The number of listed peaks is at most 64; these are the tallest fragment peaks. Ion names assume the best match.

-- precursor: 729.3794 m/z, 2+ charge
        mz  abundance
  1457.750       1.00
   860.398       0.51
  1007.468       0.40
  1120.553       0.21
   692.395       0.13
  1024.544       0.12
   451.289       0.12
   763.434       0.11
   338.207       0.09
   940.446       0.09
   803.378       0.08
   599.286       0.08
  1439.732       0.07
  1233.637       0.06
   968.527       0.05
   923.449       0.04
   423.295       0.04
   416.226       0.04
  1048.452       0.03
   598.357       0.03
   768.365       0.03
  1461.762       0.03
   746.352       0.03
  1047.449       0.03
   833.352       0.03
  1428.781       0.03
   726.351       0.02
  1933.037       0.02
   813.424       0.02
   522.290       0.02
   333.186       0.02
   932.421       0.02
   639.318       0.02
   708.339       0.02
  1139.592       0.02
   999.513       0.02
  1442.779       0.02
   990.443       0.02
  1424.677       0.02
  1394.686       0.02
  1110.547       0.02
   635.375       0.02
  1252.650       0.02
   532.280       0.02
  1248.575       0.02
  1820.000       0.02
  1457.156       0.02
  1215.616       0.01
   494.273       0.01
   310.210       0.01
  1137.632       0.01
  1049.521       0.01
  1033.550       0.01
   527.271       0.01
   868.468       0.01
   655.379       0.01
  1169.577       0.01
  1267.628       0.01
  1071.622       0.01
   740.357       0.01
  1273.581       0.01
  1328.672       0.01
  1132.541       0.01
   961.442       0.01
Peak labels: y3 = 333.186, y5 = 599.286, y6 = 746.352, y7 = 803.378, y8 = 860.398, y9 = 1007.468, y10 = 1120.553, y11 = 1233.637, b3 = 338.207, b4 = 451.289, b5 = 598.357, b6 = 655.379, y9-NH3 = 990.443, y11-H2O = 1215.616, a3 = 310.210, a4 = 423.295, prec = 1457.750
Peptide: [Gln->pyro-Glu]-QLILFGGFHESAR, very strong, 99%
Molecular formula: C68H100N18O18
Error: -1.4 ppm
Explained intensity: 66%
Source protein: Kelch domain-containing protein 4 (Klhdc4, Q921I2)
Residues: 188-200
Organism: Mus musculus
Stretches of unproven order: Q1-L2, H9-E10, S11-R13

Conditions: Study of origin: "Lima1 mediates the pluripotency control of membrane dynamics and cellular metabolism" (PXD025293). Species: Mus musculus. Conditions of this sample: treatment: proximity-dependent biotinylation of Lima1 interactors; extract: anti-biotin antibody enrichment of biotinylated peptides. The proteins were cleaved with trypsin. Run on timsTOF Pro. Multiply charged fragments may be listed at their singly charged m/z, since the data were charge-deconvoluted.